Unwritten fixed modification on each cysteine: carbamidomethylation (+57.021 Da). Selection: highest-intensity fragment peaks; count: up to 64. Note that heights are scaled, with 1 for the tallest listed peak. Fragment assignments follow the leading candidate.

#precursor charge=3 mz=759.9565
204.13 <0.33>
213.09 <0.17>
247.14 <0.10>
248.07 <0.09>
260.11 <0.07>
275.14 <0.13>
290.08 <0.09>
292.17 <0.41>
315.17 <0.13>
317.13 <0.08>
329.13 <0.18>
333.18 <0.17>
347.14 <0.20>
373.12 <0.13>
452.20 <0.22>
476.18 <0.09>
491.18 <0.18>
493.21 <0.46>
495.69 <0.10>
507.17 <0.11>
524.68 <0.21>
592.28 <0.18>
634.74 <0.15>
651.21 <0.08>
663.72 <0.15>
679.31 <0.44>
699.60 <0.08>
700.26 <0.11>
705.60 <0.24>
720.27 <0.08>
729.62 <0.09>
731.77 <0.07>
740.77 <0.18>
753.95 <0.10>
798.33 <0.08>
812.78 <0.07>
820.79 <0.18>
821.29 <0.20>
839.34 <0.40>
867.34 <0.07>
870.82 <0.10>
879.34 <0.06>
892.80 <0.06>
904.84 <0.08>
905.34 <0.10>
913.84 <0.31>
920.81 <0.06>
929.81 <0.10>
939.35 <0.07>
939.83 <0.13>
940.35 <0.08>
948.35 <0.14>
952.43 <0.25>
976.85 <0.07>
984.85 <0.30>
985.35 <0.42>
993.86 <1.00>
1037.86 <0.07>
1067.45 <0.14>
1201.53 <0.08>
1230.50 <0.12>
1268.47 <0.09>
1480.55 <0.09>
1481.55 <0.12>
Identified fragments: 204.13 (y2), 248.07 (int CS), 260.11 (int VC), 275.14 (b2-NH3), 290.08 (int CE), 292.17 (b2), 315.17 (y3-H2O), 329.13 (int CSV-H2O), 347.14 (int CSV), 452.20 (b3), 476.18 (y4-NH3), 493.21 (y4), 507.17 (int CSVC), 524.68 (b8(2+)), 592.28 (y5), 663.72 (b10(2+)), 679.31 (y6), 705.60 (y17(3+)), 720.27 (b11(2+)), 731.77 (y12-H2O(2+)), 740.77 (y12(2+)), 753.95 (precursor-H2O(3+)), 798.33 (b6), 820.79 (y13(2+)), 821.29 (y13(2+) M+1), 839.34 (y7), 904.84 (y15-H2O(2+)), 905.34 (y15-H2O(2+) M+1), 913.84 (y15(2+)), 952.43 (y8), 984.85 (y16-H2O(2+)), 985.35 (y16-NH3(2+)), 993.86 (y16(2+)), 1037.86 (b16(2+)), 1067.45 (y9), 1480.55 (y12), 1481.55 (y12 M+1)
Shortlist:
1. YKCSVCPDYDLCSVCEGK and a calcium ion in place of two protons (+37.947 Da), position not fixed by the fragments - 0.90

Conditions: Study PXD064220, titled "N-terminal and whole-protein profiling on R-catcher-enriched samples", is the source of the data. Sample details: organism: Homo sapiens; material: cell line lysate, R-catcher-enriched proteins; treatment: R-catcher pull-down (N-terminal arginylation binder); extract: whole-protein tryptic digest, high-pH RPLC fractionated; fraction: high-pH fraction 08. Enzyme used for proteolysis: trypsin. The fragmentation method was HCD, and the measurements were made on Q Exactive.